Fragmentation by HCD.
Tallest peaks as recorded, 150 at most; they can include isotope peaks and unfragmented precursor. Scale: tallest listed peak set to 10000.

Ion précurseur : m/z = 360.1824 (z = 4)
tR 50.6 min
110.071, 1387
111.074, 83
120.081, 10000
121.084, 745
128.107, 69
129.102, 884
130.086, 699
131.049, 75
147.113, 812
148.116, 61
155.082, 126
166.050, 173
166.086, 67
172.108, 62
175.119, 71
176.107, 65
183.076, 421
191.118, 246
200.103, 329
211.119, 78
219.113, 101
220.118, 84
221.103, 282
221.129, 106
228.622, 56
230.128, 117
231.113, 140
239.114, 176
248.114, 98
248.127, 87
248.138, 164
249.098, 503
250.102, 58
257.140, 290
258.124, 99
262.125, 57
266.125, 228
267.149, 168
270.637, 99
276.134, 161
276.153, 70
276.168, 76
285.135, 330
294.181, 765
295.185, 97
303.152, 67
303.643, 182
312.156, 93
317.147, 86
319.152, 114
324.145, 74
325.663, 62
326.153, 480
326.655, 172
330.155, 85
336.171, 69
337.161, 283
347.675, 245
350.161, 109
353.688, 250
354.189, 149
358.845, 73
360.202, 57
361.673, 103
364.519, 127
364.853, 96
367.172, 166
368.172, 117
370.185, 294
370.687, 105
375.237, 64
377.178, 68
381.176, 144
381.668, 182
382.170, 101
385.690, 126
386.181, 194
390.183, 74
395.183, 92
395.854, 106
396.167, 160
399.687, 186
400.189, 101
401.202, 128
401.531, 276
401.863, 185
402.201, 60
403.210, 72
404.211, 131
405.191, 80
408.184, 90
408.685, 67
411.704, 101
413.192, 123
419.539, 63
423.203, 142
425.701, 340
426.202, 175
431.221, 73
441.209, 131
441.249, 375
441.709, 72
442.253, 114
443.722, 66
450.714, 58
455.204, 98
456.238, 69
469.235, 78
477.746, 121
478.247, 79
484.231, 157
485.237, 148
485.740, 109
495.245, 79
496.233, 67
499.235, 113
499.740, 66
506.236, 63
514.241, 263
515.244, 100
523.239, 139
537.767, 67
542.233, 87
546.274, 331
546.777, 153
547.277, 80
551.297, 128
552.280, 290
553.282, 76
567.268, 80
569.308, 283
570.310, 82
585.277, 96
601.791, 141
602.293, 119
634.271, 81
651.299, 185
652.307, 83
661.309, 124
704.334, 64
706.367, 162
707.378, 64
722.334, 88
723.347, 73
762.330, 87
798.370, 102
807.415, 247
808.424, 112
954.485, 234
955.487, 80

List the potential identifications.
FAQHFTHQFFK
Probability correct: 99%

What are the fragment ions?
ion	m/z
immonium H	110.071
immonium H M+1	111.074
immonium F	120.081
immonium F M+1	121.084
y(1)-H2O	129.102
y(1)-NH3	130.086
y(1)	147.113
y(1) M+1	148.116
internal AQ-CO	172.108
a(2)	191.118
internal AQ	200.103
internal TH-CO	211.119
b(2)	219.113
internal TH-H2O	221.103
y(3)++	221.129
internal TH	239.114
internal QF-CO	248.138
internal HF-CO	257.140
internal QH	266.125
internal QF	276.134
y(2)-H2O	276.168
internal HF	285.135
y(2)	294.181
y(2) M+1	295.185
internal AQH	337.161
y(5)++	353.688
y(5)++ M+1	354.189
y(8)+++	364.519
y(8)+++ M+1	364.853
internal THQ	367.172
internal HFT-H2O	368.172
internal HFT	386.181
y(6)++	404.211
internal QHF	413.192
internal QFF	423.203
y(3)	441.249
y(3) M+1	442.253
a(4)	456.238
y(7)-NH3++	469.235
y(7)++	477.746
y(7)++ M+1	478.247
b(4)	484.231
b(8)++	499.235
b(8)++ M+1	499.740
internal QHFT	514.241
internal QHFT M+1	515.244
internal HFTH	523.239
y(8)-NH3++	537.767
y(8)++	546.274
y(8)++ M+1	546.777
y(8)++ M+2	547.277
y(4)-H2O	551.297
y(4)-NH3	552.280
y(4)-NH3 M+1	553.282
y(4)	569.308
y(4) M+1	570.310
y(9)-NH3++	601.791
y(9)-NH3++ M+1	602.293
y(5)	706.367
y(5) M+1	707.378
y(6)	807.415
y(6) M+1	808.424
y(7)	954.485
y(7) M+1	955.487

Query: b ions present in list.
b2, b4 and b8.

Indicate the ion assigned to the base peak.
m/z 120.081 is labelled immonium F, which refers to the immonium ion of phenylalanine.

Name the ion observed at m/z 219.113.
m/z 219.113 corresponds to b(2), i.e. the first 2 residues (FA), charge 1+.

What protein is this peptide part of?
Prostaglandin G/H synthase 1 (PTGS1, P23219), residues 200 to 210; the same sequence is also encoded elsewhere (other genes: 1).